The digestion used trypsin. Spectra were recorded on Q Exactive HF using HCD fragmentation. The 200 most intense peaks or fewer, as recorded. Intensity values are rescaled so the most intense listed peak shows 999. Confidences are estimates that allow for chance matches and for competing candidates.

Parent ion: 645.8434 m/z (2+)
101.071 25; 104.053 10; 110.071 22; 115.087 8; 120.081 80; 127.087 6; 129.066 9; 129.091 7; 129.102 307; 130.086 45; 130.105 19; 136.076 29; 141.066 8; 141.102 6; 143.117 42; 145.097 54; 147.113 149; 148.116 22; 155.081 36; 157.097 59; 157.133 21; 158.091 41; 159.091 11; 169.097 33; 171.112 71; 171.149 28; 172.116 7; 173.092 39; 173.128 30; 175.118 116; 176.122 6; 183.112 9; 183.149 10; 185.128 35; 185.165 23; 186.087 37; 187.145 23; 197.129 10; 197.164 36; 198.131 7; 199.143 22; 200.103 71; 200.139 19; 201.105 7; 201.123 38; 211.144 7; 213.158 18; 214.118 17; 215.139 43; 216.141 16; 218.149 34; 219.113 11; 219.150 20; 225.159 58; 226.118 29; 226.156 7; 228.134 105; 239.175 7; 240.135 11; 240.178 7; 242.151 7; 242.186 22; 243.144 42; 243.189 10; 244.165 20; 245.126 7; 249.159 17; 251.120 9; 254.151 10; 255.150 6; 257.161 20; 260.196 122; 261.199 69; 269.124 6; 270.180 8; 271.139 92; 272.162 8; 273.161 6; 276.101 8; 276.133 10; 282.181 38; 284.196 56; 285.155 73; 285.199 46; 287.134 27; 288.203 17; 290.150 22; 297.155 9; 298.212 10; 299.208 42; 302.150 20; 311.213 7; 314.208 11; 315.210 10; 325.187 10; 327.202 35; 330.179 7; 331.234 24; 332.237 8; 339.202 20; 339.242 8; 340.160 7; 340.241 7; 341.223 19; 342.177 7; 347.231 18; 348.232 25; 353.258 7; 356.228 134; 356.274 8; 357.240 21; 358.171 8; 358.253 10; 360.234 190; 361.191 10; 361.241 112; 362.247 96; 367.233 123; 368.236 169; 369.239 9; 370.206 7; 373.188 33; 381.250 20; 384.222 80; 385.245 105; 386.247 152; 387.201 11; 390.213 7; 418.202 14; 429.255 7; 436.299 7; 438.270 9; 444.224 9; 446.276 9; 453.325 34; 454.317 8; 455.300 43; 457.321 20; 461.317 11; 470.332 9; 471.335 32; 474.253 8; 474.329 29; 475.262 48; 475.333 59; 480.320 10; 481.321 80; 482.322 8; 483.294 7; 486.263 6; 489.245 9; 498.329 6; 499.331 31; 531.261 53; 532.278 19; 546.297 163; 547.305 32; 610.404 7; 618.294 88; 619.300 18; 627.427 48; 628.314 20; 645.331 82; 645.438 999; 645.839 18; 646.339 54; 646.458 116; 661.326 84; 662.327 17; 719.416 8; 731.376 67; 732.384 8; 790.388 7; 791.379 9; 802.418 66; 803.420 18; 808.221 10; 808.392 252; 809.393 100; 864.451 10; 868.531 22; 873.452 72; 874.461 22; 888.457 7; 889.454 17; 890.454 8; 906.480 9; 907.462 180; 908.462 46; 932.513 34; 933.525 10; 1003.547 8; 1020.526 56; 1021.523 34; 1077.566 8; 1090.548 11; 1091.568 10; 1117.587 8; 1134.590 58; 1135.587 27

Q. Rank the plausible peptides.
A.
1. GVGGLVFDAN(deam)GKR [98%]

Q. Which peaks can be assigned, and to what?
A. y1 (175.118), y3 (360.234), y4 (475.262), y5 (546.297), y6 (661.326), y7 (808.392), y8 (907.462), y10 (1077.566), y11 (1134.590), b2 (157.097), b3 (214.118), b4 (271.139), b5 (384.222), b6 (483.294), y1-NH3 (158.091), y7-H2O (790.388), y8-H2O (889.454), a2 (129.102), a4 (243.144), a5 (356.228), precursor(2+) (645.839), internal GGL (228.134), internal GLV (270.180), internal VGGL (327.202), immonium F (120.081), a2 iso1 (130.105), y1 iso1 (176.122), y5 iso1 (547.305), y6 iso1 (662.327), y7 iso1 (809.393), y8-H2O iso1 (890.454), y8 iso1 (908.462), y11 iso1 (1135.587)

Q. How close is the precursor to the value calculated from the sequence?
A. A theoretical m/z of 645.8437 puts the error at -0.4 ppm.

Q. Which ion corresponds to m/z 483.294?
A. m/z 483.294: b6, the first 6 residues (GVGGLV), charge 1+.

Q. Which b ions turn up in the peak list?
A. b2, b3, b4, b5 and b6.

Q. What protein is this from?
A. FAD-dependent oxidoreductase 2 FAD-binding domain-containing protein (PCOR1329_LOCUS82335, A0ABN9Y4N9, Prorocentrum cordatum), residues 454 to 466; number of other genes with the same peptide: 2.